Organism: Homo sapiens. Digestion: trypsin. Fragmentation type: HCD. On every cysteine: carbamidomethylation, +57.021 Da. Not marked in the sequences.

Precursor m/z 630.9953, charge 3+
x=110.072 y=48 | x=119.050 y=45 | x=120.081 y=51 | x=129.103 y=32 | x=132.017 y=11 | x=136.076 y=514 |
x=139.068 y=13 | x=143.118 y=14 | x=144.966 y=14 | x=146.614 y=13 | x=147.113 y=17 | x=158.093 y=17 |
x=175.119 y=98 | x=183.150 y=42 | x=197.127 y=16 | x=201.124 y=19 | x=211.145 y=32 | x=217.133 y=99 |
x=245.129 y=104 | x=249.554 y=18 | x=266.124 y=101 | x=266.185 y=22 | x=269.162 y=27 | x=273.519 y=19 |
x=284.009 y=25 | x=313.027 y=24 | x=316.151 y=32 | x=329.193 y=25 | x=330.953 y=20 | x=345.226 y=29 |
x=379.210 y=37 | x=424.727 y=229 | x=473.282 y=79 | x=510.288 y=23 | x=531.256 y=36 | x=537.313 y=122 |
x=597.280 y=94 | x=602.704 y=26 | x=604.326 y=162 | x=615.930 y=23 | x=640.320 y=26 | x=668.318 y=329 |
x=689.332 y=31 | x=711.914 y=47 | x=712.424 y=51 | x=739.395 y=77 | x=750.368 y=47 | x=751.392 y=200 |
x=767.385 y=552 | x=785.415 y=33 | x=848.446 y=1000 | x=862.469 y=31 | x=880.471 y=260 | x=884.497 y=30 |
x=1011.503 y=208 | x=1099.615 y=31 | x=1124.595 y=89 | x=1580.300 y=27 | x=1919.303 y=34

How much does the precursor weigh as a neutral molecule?
1889.964 Da, the result of (m/z minus 1.00728) times 3.

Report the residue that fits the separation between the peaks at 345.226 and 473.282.
A difference of 128.056 is observed; it matches glutamine (Q), residue mass 128.059.

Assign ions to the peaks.
175.119: y1, 345.226: y3, 473.282: y4, 604.326: y5, 751.392: y6, 848.446: y7, 424.727: y7^2, 1011.503: y8, 1124.595: y9, 266.124: b2, 379.210: b3, 597.280: b5, 668.318: b6, 767.385: b7, 880.471: b8, 158.093: y1-NH3, 750.368: b7-NH3, 862.469: b8-H2O, 640.320: a6, 739.395: a7, 201.124: internal IS, 217.133: internal PF-CO, 245.129: internal PF, 110.072: immonium H, 120.081: immonium F, 136.076: immonium Y

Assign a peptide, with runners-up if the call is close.
HQISMAVIYPFMQGLR (firm)

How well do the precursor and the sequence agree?
m/z calculated: 630.9954. Resulting error: -0.2 ppm.

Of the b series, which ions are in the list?
b2, b3, b5, b6, b7 and b8.

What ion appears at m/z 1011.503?
m/z 1011.503 is assigned as y8, that is, the last 8 residues (YPFMQGLR), charge 1+.

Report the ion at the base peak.
m/z: 848.446 | Ion: y7 | Description: the last 7 residues (PFMQGLR), charge 1+